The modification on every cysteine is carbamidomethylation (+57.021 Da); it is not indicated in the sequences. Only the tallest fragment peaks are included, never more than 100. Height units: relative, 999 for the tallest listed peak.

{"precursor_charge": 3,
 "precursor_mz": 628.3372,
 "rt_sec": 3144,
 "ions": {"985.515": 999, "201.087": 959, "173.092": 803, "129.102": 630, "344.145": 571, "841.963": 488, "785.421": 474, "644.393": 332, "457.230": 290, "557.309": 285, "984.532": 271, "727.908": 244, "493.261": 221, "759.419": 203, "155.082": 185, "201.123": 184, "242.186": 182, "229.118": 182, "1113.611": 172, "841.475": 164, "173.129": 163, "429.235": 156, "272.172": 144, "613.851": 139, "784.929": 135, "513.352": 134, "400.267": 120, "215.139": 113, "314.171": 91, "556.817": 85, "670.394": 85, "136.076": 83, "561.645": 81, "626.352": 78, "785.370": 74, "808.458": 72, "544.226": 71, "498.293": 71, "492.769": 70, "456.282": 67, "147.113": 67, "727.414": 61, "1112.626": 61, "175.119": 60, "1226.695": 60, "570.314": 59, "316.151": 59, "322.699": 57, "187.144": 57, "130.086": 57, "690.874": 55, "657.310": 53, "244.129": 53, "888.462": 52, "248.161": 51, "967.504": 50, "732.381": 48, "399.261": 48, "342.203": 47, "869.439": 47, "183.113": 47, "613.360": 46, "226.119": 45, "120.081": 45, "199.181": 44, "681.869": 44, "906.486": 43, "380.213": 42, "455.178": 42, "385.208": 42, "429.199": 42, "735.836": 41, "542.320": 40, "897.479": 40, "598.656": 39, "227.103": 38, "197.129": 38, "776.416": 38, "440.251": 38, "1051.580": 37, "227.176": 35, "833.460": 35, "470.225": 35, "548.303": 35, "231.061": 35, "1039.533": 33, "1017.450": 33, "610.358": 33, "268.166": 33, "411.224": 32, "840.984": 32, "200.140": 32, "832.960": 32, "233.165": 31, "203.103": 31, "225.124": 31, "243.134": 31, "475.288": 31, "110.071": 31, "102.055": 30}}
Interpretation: AELDDIIKPEN[+0.9840]MIKPR (prob. 99%)
Modified residues: deamidation on N11 | Formula: C82H139N21O27S | Calculated monoisotopic mass: 1881.9870 Da | Bonds covered: 15 of 15 | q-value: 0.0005 | Precursor neutral mass: 1881.990 Da
Peak assignments:
985.515: y8
201.087: b2
173.092: a2
344.145: internal LDD
841.963: y14(2+)
785.421: y13(2+)
644.393: y5
457.230: internal LDDI
557.309: y9(2+)
727.908: y12(2+)
493.261: y8(2+)
759.419: y6
201.123: internal LD-CO
242.186: internal IK
229.118: internal LD
1113.611: y9
272.172: y2
613.851: y10(2+)
513.352: y4
400.267: y3
215.139: internal EL-CO
314.171: b3
670.394: y11(2+)
561.645: y14(3+)
544.226: b5
175.119: y1
1226.695: y10
322.699: y5(2+)
657.310: b6
888.462: y7
967.504: y8-H2O
342.203: internal DII
199.181: internal II-CO
906.486: y15(2+)
380.213: y6(2+)
429.199: b4
897.479: y15-H2O(2+)
227.103: internal PE
776.416: y13-H2O(2+)
227.176: internal II
833.460: y14-H2O(2+) 13C
470.225: internal KPEN[+0.9840]
548.303: y9-H2O(2+)
231.061: internal DD
832.960: y14-H2O(2+)
225.124: internal EL-H2O
243.134: internal EL
102.055: imm(E)

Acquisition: Species in the dataset: Sulfurospirillum multivorans and Sulfurospirillum cavolei NBRC 109482. Sample conditions: material: cells; extract: crude extract, short SDS gel cleanup. Peptides were generated by digestion with trypsin. The fragmentation method was HCD, and the measurements were made on Orbitrap Fusion.